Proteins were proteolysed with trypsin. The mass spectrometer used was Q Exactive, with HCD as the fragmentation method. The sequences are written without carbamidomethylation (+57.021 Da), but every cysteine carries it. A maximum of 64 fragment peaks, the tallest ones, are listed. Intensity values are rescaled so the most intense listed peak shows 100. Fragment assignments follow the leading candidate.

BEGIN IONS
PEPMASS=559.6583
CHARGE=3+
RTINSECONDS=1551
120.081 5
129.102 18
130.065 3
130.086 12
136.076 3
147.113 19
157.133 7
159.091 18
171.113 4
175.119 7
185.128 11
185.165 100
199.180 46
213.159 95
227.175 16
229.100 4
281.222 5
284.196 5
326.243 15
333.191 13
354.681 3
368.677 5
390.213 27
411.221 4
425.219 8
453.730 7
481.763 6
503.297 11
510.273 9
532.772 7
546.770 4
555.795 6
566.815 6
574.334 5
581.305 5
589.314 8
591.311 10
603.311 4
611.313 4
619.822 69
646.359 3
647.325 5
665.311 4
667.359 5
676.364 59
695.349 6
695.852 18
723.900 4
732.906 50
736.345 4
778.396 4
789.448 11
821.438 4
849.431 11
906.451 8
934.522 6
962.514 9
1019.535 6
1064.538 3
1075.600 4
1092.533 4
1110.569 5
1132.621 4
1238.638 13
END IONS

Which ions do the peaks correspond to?
129.102 y1-H2O; 130.086 y1-NH3; 147.113 y1; 157.133 AL-CO internal; 159.091 immonium W; 171.113 IG internal; 185.128 AL internal; 185.165 a2; 199.180 LI-CO internal; 213.159 b2; 227.175 LI internal; 284.196 IIG internal; 326.243 b3; 333.191 y2; 390.213 y3; 503.297 y4; 555.795 y10 2+; 574.334 y5; 591.311 y11 2+; 611.313 y12-NH3 2+; 619.822 y12 2+; 667.359 y13-H2O 2+; 676.364 y13 2+; 723.900 y14-H2O 2+; 732.906 y14 2+; 789.448 y15 2+; 1110.569 y10; 1238.638 y12

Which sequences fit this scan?
VLIIGAGGREHALGWK
Est. probability: 0.99

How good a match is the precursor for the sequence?
Calculated m/z 559.6580 implies an error of +0.5 ppm.

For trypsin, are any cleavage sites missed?
Cleavage did not occur after R9; the total is 1.